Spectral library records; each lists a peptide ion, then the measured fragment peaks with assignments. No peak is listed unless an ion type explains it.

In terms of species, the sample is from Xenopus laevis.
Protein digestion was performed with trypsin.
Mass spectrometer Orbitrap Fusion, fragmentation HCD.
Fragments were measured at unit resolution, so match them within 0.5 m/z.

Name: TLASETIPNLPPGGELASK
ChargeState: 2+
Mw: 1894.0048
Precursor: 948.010
mzs: [1179.56, 855.38, 1180.58, 856.34, 585.11, 129.07, 187.05, 215.07, 1292.68, 698.29, 286.24, 1162.66, 373.27, 484.18, 1082.66, 586.07, 1293.65, 758.36, 968.38, 1393.82, 716.33, 502.28]
intensities: [100, 75, 61, 34, 23, 11, 11, 10, 9, 9, 9, 7, 7, 6, 6, 6, 5, 5, 5, 5, 5, 5]
ion: ["y12", "y9", "y12 M+1", "y9 M+1", "b6-H2O", "y1-H2O", "a2", "b2", "y13", "b7-H2O", "b3", "y12-NH3", "b4", "b5-H2O", "y11", "b6-H2O M+1", "y13 M+1", "y8", "y10", "y14", "b7", "b5"]
ID confidence: almost certain

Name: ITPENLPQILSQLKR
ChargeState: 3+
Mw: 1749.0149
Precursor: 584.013
mzs: [512.90, 1082.61, 542.00, 768.63, 631.37, 187.13, 744.43, 215.12, 857.46, 175.05, 720.10, 632.41, 598.82, 745.36, 858.53, 416.12, 1309.83, 1195.61, 1310.79, 1065.57]
intensities: [100, 86, 80, 58, 58, 57, 42, 40, 35, 30, 26, 26, 24, 24, 20, 18, 6, 6, 6, 5]
ion: ["y13^3+", "y9", "y9^2+", "y13^2+", "y5", "a2", "y6", "b2", "y7", "y1", "y12^2+", "y5 M+1", "y10^2+", "y6 M+1", "y7 M+1", "y3", "y11", "y10", "y11 M+1", "y9-NH3"]
ID confidence: almost certain

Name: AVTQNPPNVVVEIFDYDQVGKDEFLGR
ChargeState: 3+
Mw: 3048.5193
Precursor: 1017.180
mzs: [1268.96, 846.36, 1220.41, 171.13, 1326.01, 1064.83, 921.44, 621.33, 1148.56, 143.09, 1688.86, 1171.82, 514.18, 311.17, 574.83, 1426.67, 1689.79, 736.38, 272.11, 497.19, 136.15, 713.74, 382.20, 845.04, 1427.62, 327.20]
intensities: [100, 54, 25, 10, 10, 9, 9, 8, 7, 7, 7, 7, 6, 6, 5, 5, 5, 5, 4, 4, 4, 4, 4, 4, 4, 4]
ion: ["y22^2+", "y22^3+", "y21^2+", "b2", "y23^2+", "y18^2+ or b19^2+", "y8 or b9", "y5", "y10", "a2", "y14", "y20^2+", "b5", "y5^2+", "y10^2+", "y12", "y14 M+1", "y6", "b3", "b5-NH3", "Imm-Y", "y12^2+", "b4-H2O", "y14^2+", "y12 M+1", "y3-H2O"]
ID confidence: almost certain

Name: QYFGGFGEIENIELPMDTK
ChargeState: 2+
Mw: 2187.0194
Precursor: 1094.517
mzs: [591.21, 129.16, 592.21, 136.07, 264.14, 536.28, 982.41, 1189.56, 248.06, 292.05, 439.16, 363.19, 704.32, 1085.71, 833.44, 147.13, 1488.71, 479.17, 120.20, 573.30, 1338.62, 1466.66, 468.22, 683.27, 1489.64]
intensities: [100, 59, 36, 35, 27, 25, 23, 23, 20, 19, 19, 18, 18, 17, 17, 14, 14, 12, 12, 12, 11, 10, 9, 9, 9]
ion: ["y5", "y1-H2O", "y5 M+1", "Imm-Y", "a2", "b5-NH3", "b9-NH3", "y10", "y2", "b2", "b3", "y3", "y6", "precursor-H2O^2+", "y7", "y1", "y13", "b4-NH3", "Imm-F", "y5-H2O", "b12-NH3", "b13-H2O", "a4", "b6-NH3", "y13 M+1"]
ID confidence: almost certain

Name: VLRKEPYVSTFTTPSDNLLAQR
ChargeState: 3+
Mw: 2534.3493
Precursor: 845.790
mzs: [1013.52, 1014.44, 507.38, 1215.62, 1114.55, 916.42, 493.39, 136.10, 1216.60, 985.53, 829.50, 600.33, 1115.55, 702.47, 582.29, 185.17, 487.30, 714.40, 175.22, 286.21, 374.18, 1173.49, 626.33, 1362.59, 917.44, 732.36, 1363.71, 249.11, 244.15]
intensities: [100, 41, 33, 25, 23, 16, 15, 15, 14, 13, 12, 12, 11, 10, 10, 9, 9, 8, 7, 7, 7, 7, 7, 6, 5, 5, 5, 5, 5]
ion: ["y9", "y9 M+1", "y9^2+", "y11", "y10", "y8", "b8^2+", "Imm-Y", "y11 M+1", "b8", "y7", "y5", "y10 M+1", "b12-H2O^2+", "y5-H2O", "a2 or b3^2+", "y4", "y6", "y1", "y2-NH3", "y3", "b10", "b5", "y12", "y8 M+1", "y13^2+", "y12 M+1", "b4^2+", "y4^2+"]
ID confidence: almost certain

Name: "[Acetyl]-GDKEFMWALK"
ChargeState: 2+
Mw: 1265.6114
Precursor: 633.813
mzs: [129.07, 147.07, 924.38, 260.04, 795.44, 472.19, 925.45, 331.16, 619.30, 159.09, 796.40, 517.42, 454.14, 526.95, 120.15, 750.33, 624.96, 1007.49, 444.32, 473.12, 936.34, 242.20, 751.37, 1008.46, 906.39, 908.31, 325.07, 1034.65, 1052.52]
intensities: [100, 52, 40, 35, 34, 29, 24, 24, 23, 20, 18, 16, 15, 15, 14, 14, 13, 12, 11, 11, 10, 9, 9, 8, 8, 8, 7, 6, 5]
ion: ["y1-H2O", "y1", "y7", "y2", "y6", "b4", "y7 M+1", "y3", "b5", "Imm-W", "y6 M+1", "y4", "b4-H2O", "y8^2+", "Imm-F", "b6", "precursor-H2O^2+", "b8", "a4", "b4 M+1", "b7", "y2-H2O", "b6 M+1", "b8 M+1", "y7-H2O", "a7", "b3-H2O", "y8-H2O", "y8"]
ID confidence: almost certain